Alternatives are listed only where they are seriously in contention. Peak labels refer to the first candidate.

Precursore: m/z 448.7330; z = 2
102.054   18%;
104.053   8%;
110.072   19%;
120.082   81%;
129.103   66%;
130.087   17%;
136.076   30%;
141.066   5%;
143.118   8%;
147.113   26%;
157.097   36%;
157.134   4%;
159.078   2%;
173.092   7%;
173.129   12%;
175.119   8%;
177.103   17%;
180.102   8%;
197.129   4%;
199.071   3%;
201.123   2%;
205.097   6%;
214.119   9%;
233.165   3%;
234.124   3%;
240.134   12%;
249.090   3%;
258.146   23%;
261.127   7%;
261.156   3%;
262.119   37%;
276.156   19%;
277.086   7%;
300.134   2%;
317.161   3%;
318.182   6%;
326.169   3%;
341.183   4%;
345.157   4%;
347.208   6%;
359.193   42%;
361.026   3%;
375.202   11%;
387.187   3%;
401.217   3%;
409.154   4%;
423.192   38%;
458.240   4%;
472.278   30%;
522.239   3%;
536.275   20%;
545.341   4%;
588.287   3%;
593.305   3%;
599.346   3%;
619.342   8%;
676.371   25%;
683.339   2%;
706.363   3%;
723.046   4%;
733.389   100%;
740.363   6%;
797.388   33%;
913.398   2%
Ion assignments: 147.11 is y1, 276.16 is y2, 423.19 is y3, 536.28 is y4, 683.34 is y5, 740.36 is y6, 797.39 is y7, 157.10 is b2, 214.12 is b3, 130.09 is y1-17, 258.15 is y2-18, 359.19 is y3-64, 472.28 is y4-64, 619.34 is y5-64, 676.37 is y6-64, 733.39 is y7-64, 129.10 is a2, 177.10 is int GF-28, 205.10 is int GF, 249.09 is int M[Oxidation]E-28, 261.13 is int LM[Oxidation], 262.12 is int GGF, 277.09 is int M[Oxidation]E, 318.18 is int GFL, 375.20 is int GGFL, 102.05 is E immonium, 104.05 is M immonium, 120.08 is F immonium
Likeliest peptide: VGGFLM[Oxidation]EK
Confidence: almost certain
PTMs: oxidation on M6
Molecular formula: C40H65N9O12S
Calculated mass: 895.4473 Da
Mass error: +4.6 ppm

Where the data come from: Recorded for this sample: material: cell pellet. The proteins had been digested by trypsin. Mass spectrometer: Q Exactive.